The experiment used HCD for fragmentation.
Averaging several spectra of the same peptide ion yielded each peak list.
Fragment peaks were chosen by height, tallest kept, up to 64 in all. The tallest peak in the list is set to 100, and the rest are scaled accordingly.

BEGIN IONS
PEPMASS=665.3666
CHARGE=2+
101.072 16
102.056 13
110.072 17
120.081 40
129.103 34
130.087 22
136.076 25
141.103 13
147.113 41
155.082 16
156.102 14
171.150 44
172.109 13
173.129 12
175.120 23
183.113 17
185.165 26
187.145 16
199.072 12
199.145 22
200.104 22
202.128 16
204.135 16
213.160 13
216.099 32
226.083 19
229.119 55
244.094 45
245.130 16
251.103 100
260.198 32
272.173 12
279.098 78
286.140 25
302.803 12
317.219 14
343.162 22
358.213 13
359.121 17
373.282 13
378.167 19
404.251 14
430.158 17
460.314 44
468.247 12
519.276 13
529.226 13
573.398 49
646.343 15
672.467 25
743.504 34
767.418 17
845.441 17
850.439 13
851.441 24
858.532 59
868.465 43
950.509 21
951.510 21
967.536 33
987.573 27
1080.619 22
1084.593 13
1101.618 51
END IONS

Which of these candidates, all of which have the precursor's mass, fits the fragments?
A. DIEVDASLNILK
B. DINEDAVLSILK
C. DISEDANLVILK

Answer B: DINEDAVLSILK. A count of matched b and y ions gives 5 for A, 12 for B and 5 for C.

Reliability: 99%
Fragment annotation:
147.113	y1 +K
260.198	y2 +L
373.282	y3 +I
460.314	y4 +S
573.398	y5 +L
672.467	y6 +V
743.504	y7 +A
858.532	y8 +D
987.573	y9 +E
1101.618	y10 +N
229.119	b2 +DI
343.162	b3 +N
129.103	y1-H2O
130.087	y1-NH3
1084.593	y10-NH3
286.140	internal-DAV
359.121	internal-NED
430.158	internal-NEDA
102.056	immonium E